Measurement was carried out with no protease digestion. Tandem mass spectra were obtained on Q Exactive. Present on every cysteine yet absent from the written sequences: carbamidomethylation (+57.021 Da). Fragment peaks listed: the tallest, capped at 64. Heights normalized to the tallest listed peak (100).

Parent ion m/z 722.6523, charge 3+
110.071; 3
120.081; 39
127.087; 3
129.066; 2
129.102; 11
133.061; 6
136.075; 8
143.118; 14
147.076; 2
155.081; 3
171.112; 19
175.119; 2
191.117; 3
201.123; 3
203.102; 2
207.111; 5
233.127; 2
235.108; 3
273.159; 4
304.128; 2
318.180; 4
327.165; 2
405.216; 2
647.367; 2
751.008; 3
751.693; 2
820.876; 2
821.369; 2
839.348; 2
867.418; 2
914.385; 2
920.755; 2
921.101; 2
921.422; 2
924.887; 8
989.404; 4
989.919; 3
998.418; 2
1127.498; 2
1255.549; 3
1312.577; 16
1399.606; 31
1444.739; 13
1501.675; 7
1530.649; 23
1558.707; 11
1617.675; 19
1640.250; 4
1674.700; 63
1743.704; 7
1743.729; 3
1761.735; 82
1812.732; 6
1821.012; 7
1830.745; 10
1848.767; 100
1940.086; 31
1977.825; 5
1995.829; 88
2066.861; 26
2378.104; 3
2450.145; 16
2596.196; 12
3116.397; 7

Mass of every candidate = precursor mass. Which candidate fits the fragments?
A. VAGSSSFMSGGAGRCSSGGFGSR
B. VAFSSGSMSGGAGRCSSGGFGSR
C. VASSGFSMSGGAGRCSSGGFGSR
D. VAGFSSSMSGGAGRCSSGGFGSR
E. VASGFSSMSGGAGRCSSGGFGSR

The answer is VAFSSGSMSGGAGRCSSGGFGSR, option B.

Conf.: 99%
Identified fragments:
y_1 175.12
y_9 914.39
y_11 1127.50
y_13 1255.55
y_14 1312.58
y_15 1399.61
y_16 1530.65
y_17 1617.68
y_18 1674.70
y_19 1761.74
y_20 1848.77
y_20²⁺ 924.89
y_21 1995.83
y_21²⁺ 998.42
y_22 2066.86
b_2 171.11
b_3 318.18
b_4 405.22
y_19-H2O 1743.73
y_21-H2O 1977.83
b_20-NH3 1830.75
a_2 143.12
GA internal 129.07
FS-CO internal 207.11
FS internal 235.11
imm. F 120.08